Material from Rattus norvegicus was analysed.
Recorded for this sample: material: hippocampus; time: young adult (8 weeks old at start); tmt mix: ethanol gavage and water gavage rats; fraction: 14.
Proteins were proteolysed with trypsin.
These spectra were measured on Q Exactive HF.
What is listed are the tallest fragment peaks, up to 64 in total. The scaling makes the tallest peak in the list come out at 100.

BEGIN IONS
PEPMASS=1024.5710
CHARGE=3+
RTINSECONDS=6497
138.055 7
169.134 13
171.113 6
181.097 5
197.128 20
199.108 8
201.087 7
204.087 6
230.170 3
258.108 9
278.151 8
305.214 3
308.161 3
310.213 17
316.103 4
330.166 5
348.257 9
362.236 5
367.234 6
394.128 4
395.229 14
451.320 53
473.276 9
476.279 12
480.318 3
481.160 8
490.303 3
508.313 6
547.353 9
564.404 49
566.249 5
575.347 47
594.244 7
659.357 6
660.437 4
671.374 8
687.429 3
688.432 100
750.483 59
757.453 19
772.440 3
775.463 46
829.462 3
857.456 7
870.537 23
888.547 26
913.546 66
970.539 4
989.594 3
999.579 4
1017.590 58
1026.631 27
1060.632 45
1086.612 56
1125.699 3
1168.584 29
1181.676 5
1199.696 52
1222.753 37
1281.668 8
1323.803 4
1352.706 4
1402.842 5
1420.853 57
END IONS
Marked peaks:
688.43 b4
913.55 y4
750.48 y3
1017.59 b7
1420.85 y9
451.32 y1
564.40 y2
575.35 b3
775.46 b5
1222.75 y7
1168.58 b8
1026.63 y5
888.55 b6
870.54 b6-H2O
197.13 int PV
757.45 b5-H2O
310.21 int PVI
395.23 int PTPV
169.13 int PV-CO
476.28 b2
547.35 a3
473.28 int PVIY
258.11 int AEG
199.11 int PT
481.16 int SLEC(+47.98)
671.37 int PTPVIY
1281.67 b9
201.09 int AE
508.31 int PTPVI
659.36 int PVIYW
367.23 y3-NH3++
171.11 int GL
1402.84 y9-H2O
330.17 int SLE
362.24 b1
181.10 int PT-H2O
1323.80 y8
394.13 int LEC(+47.98)
660.44 a4
1352.71 b10
999.58 b7-H2O
772.44 int PVIYWI
1125.70 y6
305.21 intact tag
989.59 a7
Best hit: (+304.21)-GNVLSLEC(+47.98)IAEGLPTPVIYWIK(+304.21)
Confidence in the match: good
Mods: a TMTpro tag on the N-terminus, trioxidation on C8 and a TMTpro tag on K22
Elemental formula: C129[13C]14H229N27[15N]4O40S
Calculated monoisotopic mass: 3070.6910 Da
Precursor mass error: +0.1 ppm
Cleavages seen: 19 of 21
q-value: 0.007